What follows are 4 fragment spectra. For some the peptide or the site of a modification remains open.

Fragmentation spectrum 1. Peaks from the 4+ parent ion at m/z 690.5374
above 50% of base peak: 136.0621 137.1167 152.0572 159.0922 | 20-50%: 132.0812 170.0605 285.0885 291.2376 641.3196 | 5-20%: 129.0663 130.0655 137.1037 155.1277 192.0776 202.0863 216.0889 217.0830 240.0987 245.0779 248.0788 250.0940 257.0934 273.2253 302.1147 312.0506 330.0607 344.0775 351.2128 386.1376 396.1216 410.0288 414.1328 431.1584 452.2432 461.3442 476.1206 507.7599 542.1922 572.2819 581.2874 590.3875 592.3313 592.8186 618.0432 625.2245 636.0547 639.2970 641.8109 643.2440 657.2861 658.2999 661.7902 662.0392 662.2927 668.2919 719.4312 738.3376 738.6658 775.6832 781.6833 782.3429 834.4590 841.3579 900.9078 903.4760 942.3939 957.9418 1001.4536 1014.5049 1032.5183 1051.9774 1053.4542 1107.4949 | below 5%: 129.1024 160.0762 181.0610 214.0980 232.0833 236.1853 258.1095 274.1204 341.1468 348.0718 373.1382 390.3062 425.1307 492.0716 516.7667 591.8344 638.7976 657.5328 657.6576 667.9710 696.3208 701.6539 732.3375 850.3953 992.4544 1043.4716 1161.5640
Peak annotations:
| m/z | ion |
|---|---|
| 155.1277 | y(1) +K(+8) |
| 291.2376 | y(2) +K(+8) |
| 390.3062 | y(3) +V |
| 461.3442 | y(4) +A |
| 590.3875 | y(5) +E |
| 719.4312 | y(6) +E |
| 834.4590 | y(7) +D |
| 1001.4536 | y(8) +S(ph) |
| 302.1147 | b(2) +WD |
| 431.1584 | b(3) +E |
| 137.1167 | y(1)-H2O |
| 273.2253 | y(2)-H2O |
| 351.2128 | y(6)-H2O²⁺ |
| 903.4760 | y(8)-H3PO4 |
| 452.2432 | y(8)-H3PO4²⁺ |
| 1032.5183 | y(9)-H3PO4 |
| 516.7667 | y(9)-H3PO4²⁺ |
| 1161.5640 | y(10)-H3PO4 |
| 581.2874 | y(10)-H3PO4²⁺ |
| 638.7976 | y(11)-H3PO4²⁺ |
| 696.3208 | y(12)-H3PO4²⁺ |
| 782.3429 | y(14)-H3PO4²⁺ |
| 850.3953 | y(15)-H3PO4²⁺ |
| 957.9418 | y(17)-H3PO4²⁺ |
| 1051.9774 | y(19)-H3PO4²⁺ |
| 542.1922 | b(4)-NH3 |
| 643.2440 | b(5)-NH3 |
| 274.1204 | a(2) |
| 373.1382 | internal DEQ |
| 159.0922 | immonium W |
| 639.2970 | y(11)-H3PO4²⁺+i |
Peptide call: WDEQTSNTK(+8)GDDDEES(ph)DEEAVK(+8)K(+8)
Conf.: high, 99%
Elemental formula: C89[13C]18H164N23[15N]6O53P; Error: +0.4 ppm; Neutral mass: 2758.120 Da; Residues whose order the peaks leave open: W1-D2, Q4-E15

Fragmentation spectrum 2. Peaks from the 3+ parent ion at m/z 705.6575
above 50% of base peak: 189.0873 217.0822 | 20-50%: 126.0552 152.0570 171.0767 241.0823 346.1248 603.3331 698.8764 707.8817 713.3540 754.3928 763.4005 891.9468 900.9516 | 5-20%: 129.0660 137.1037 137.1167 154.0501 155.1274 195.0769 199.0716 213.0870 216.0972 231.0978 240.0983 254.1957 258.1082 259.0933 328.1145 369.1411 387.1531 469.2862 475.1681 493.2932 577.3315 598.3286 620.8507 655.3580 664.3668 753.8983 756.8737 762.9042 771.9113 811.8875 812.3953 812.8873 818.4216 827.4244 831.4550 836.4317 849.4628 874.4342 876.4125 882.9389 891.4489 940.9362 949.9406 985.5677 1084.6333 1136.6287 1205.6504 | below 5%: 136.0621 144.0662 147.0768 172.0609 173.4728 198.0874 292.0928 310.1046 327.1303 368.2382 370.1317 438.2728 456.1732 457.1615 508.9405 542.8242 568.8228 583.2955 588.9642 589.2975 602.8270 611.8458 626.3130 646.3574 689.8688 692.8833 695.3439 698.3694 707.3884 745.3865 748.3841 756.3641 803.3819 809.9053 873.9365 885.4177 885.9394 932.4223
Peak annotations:
| m/z | ion |
|---|---|
| 155.1274 | y(1) +K(+8) |
| 254.1957 | y(2) +V |
| 368.2382 | y(3) +N |
| 469.2862 | y(4) +T |
| 598.3286 | y(5) +E |
| 713.3540 | y(6) +D |
| 849.4628 | y(7) +K(+8) |
| 985.5677 | y(8) +K(+8) |
| 493.2932 | y(8)²⁺ |
| 1084.6333 | y(9) +V |
| 542.8242 | y(9)²⁺ |
| 756.8737 | y(13)²⁺ |
| 885.4177 | y(15)²⁺ +EQ |
| 949.9406 | y(16)²⁺ +E |
| 217.0822 | b(2) +SE |
| 346.1248 | b(3) +E |
| 475.1681 | b(4) +E |
| 137.1167 | y(1)-H2O |
| 695.3439 | y(6)-H2O |
| 831.4550 | y(7)-H2O |
| 577.3315 | y(10)-H3PO4²⁺ |
| 620.8507 | y(11)-H3PO4²⁺ |
| 664.3668 | y(12)-H3PO4²⁺ |
| 707.8817 | y(13)-H3PO4²⁺ |
| 771.9113 | y(14)-H3PO4²⁺ |
| 811.8875 | y(14)-H2O²⁺ |
| 812.3953 | y(14)-NH3²⁺ |
| 836.4317 | y(15)-H3PO4²⁺ |
| 876.4125 | y(15)-H2O²⁺ |
| 900.9516 | y(16)-H3PO4²⁺ |
| 940.9362 | y(16)-H2O²⁺ |
| 199.0716 | b(2)-H2O |
| 328.1145 | b(3)-H2O |
| 457.1615 | b(4)-H2O |
| 189.0873 | a(2) |
| 198.0874 | internal QS-H2O |
| 213.0870 | internal ET-H2O |
| 216.0972 | internal QS |
| 231.0978 | internal ET |
| 240.0983 | internal EQ-H2O |
| 241.0823 | internal EE-H2O |
| 258.1082 | internal EQ |
| 259.0933 | internal EE |
| 369.1411 | internal EEQ-H2O |
| 387.1531 | internal EEQ |
| 812.8873 | y(14)-NH3²⁺+i |
Peptide call: SEEEQSSSS(ph)VK(+8)K(+8)DETNVK(+8)
Conf.: medium, 75%
Competing matches: SEEEQSSS(ph)SVK(+8)K(+8)DETNVK(+8) [very low, 15%]; SEEEQSS(ph)SSVK(+8)K(+8)DETNVK(+8) [very low, 5%]
Positional isomers that this scan does not fully resolve.
Neutral mass: 2113.951 Da

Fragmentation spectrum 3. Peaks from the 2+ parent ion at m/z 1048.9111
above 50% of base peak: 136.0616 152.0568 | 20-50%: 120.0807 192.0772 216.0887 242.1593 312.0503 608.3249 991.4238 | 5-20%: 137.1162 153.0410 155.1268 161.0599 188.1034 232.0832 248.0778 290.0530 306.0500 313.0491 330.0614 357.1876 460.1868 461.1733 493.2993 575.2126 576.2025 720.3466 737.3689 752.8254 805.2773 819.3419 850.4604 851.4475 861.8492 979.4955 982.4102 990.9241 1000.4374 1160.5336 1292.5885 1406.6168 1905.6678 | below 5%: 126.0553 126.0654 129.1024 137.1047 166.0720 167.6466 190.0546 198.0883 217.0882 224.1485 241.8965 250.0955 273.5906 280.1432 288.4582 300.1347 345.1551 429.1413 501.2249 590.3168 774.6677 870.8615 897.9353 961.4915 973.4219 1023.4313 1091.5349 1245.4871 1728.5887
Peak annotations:
| m/z | ion |
|---|---|
| 155.1268 | y(1) +K(+8) |
| 242.1593 | y(2) +S |
| 357.1876 | y(3) +D |
| 493.2993 | y(4) +K(+8) |
| 608.3249 | y(5) +D |
| 737.3689 | y(6) +E |
| 850.4604 | y(7) +L |
| 979.4955 | y(8) +E |
| 137.1162 | y(1)-H2O |
| 224.1485 | y(2)-H2O |
| 590.3168 | y(5)-H2O |
| 720.3466 | y(6)-NH3 |
| 961.4915 | y(8)-H2O |
| 1091.5349 | y(9)-NH3 |
| 1292.5885 | y(11)-H3PO4 |
| 1406.6168 | y(12)-H3PO4 |
| 198.0883 | b(2)-H2O |
| 345.1551 | b(3)-H2O |
| 460.1868 | b(4)-H2O |
| 461.1733 | b(4)-NH3 |
| 575.2126 | b(5)-H2O |
| 576.2025 | b(5)-NH3 |
| 805.2773 | b(7)-NH3 |
| 188.1034 | a(2) |
| 501.2249 | internal EELE |
| 120.0807 | immonium F |
Peptide call: QSFDDNDS(ph)EELEDK(+8)DSK(+8)
Conf.: high, 99%
Elemental formula: C68[13C]12H122N17[15N]4O42P; Error: -0.1 ppm; Neutral mass: 2095.808 Da; Residues whose order the peaks leave open: Q1-E9

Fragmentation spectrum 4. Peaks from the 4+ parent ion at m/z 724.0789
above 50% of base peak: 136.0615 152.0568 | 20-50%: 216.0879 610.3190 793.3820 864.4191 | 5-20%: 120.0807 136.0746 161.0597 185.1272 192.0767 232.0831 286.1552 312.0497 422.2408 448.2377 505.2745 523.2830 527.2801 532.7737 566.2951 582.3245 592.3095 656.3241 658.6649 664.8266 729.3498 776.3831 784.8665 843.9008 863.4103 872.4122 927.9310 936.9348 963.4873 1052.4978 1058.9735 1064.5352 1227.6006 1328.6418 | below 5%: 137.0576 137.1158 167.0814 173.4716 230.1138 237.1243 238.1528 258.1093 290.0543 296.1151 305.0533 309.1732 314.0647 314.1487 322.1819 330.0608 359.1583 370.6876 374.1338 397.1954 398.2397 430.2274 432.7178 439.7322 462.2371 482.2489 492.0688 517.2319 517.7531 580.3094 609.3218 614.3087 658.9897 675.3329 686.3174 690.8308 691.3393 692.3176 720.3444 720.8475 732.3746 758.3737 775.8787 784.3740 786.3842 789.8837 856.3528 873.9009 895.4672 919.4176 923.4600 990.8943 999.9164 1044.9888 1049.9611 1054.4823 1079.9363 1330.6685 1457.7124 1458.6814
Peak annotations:
| m/z | ion |
|---|---|
| 185.1272 | y(1) +R(+10) |
| 398.2397 | y(3) +NV |
| 527.2801 | y(4) +E |
| 656.3241 | y(5) +E |
| 793.3820 | y(6) +H |
| 397.1954 | y(6)²⁺ |
| 864.4191 | y(7) +A |
| 432.7178 | y(7)²⁺ |
| 963.4873 | y(8) +V |
| 482.2489 | y(8)²⁺ |
| 1064.5352 | y(9) +T |
| 532.7737 | y(9)²⁺ |
| 1227.6006 | y(10) +Y |
| 614.3087 | y(10)²⁺ |
| 1328.6418 | y(11) +T |
| 664.8266 | y(11)²⁺ |
| 729.3498 | y(12)²⁺ +E |
| 843.9008 | y(14)²⁺ +TQ |
| 872.4122 | y(15)²⁺ +G |
| 936.9348 | y(16)²⁺ +E |
| 238.1528 | b(2) +R(+10)A |
| 422.2408 | b(4) +PS |
| 523.2830 | b(5) +T |
| 610.3190 | b(6) +S |
| 720.3444 | y(12)-H2O²⁺ |
| 784.3740 | y(13)-H2O²⁺ |
| 863.4103 | y(15)-H2O²⁺ |
| 927.9310 | y(16)-H2O²⁺ |
| 1044.9888 | y(18)-H3PO4²⁺ |
| 505.2745 | b(5)-H2O |
| 592.3095 | b(6)-H2O |
| 856.3528 | b(8)-H2O |
| 923.4600 | b(9)-H3PO4 |
| 462.2371 | b(9)-H3PO4²⁺ |
| 1052.4978 | b(10)-H3PO4 |
| 784.8665 | b(15)-H3PO4²⁺ |
| 582.3245 | a(6) |
| 230.1138 | internal TQ |
| 258.1093 | internal QE |
| 359.1583 | internal TQE |
| 120.0807 | immonium F |
| 136.0746 | immonium Y |
| 720.8475 | y(12)-H2O²⁺+i |
Peptide call: R(+10)APSTSPS(ph)FEGTQETYTVAHEENVR(+10)
Conf.: medium, 75%
Competing matches: R(+10)APSTS(ph)PSFEGTQETYTVAHEENVR(+10) [very low, 20%]
Positional isomers that this scan does not fully resolve.
Neutral mass: 2892.286 Da

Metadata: Biological source: Homo sapiens. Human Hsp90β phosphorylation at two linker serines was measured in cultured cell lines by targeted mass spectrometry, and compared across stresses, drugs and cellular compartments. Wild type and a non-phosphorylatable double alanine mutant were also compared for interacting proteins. Acquired on Orbitrap Fusion.